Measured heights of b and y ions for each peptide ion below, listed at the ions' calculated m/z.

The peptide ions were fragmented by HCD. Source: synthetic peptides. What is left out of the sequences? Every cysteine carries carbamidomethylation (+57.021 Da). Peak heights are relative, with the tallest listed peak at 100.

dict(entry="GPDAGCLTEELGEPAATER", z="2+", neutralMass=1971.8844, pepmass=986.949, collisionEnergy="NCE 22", mz_array=[175.119,341.146,405.209,476.246,558.198,644.336,671.282,772.329,773.379,830.400,852.399,901.372,943.484,958.439,1030.415,1072.527,1143.499,1201.570,1302.617,1329.563,1415.701,1497.653,1568.690,1632.753,1798.780], intensity_array=[6,13,15,11,7,100,21,16,22,51,15,18,31,6,27,24,38,28,42,66,15,6,9,9,5], assignment=["y1","b4","y3","y4","b6","y6","b7","b8","y7","y8","y16^2","b9","y9","y18^2","b10","y10","b11","y11","y12","b13","y13","b15","b16","y15","b18"])

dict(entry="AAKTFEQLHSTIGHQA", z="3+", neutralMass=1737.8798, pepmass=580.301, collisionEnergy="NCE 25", mz_array=[143.081,218.114,271.176,355.172,372.224,388.701,412.194,425.712,445.243,482.254,513.772,519.293,525.278,546.283,557.288,607.812,610.805,626.326,648.335,664.354,684.339,692.865,713.358,734.863,761.394,776.394,798.910,834.429,850.417,889.478,1091.559,1384.722], intensity_array=[8,27,11,5,12,2,10,19,1,5,25,3,6,6,28,5,10,12,5,3,37,6,27,100,52,7,22,3,10,9,1,2], assignment=["b2","y2","b3","y3","b4","b7^2","y4","y8^2","b8^2","y9^2","b9^2","b5","y5","y10^2","b10^2","b11^2","y11^2","y6","b6","b12^2","y12^2","b13^2","y7","y13^2","b14^2","b7","y14^2","y15^2","y8","b8","y10","b13"])

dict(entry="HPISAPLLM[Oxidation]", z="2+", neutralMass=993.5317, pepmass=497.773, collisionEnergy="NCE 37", mz_array=[166.053,235.119,279.137,348.203,489.274,506.272,603.325,716.409], intensity_array=[100,14,13,4,5,15,2,8], assignment=["y1","b2","y2","b3","y4","b5","b6","b7"])